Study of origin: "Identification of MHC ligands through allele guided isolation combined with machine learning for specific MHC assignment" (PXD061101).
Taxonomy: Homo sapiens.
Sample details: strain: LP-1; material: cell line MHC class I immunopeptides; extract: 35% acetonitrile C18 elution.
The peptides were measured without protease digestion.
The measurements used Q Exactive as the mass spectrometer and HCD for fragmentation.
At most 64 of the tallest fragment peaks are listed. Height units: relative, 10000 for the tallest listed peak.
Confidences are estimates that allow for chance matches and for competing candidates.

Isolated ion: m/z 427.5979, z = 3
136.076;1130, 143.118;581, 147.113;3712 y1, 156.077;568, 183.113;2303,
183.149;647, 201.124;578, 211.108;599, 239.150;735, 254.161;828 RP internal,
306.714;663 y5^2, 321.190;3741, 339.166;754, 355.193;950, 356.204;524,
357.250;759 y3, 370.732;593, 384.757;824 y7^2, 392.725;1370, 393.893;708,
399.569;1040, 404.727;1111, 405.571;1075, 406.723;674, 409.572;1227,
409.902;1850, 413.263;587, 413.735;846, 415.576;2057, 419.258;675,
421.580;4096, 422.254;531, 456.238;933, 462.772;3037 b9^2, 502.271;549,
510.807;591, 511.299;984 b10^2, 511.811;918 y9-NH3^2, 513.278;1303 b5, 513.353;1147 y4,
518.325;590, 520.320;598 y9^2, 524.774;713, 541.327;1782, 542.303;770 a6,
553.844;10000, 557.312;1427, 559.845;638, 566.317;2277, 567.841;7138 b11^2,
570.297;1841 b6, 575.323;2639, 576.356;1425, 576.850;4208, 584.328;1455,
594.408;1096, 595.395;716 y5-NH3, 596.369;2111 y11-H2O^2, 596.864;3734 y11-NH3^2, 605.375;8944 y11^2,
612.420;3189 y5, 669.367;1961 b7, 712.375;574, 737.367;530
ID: AGIRDGVVRPLK, confident
Modified residues: none
Elemental formula: C56H101N19O15
Monoisotopic mass: 1279.7725 Da
Intensity explained: 42%
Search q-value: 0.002
Species: Homo sapiens
Neutral mass: 1279.772 Da
Order not shown by the fragments: G2-I3, R4-D5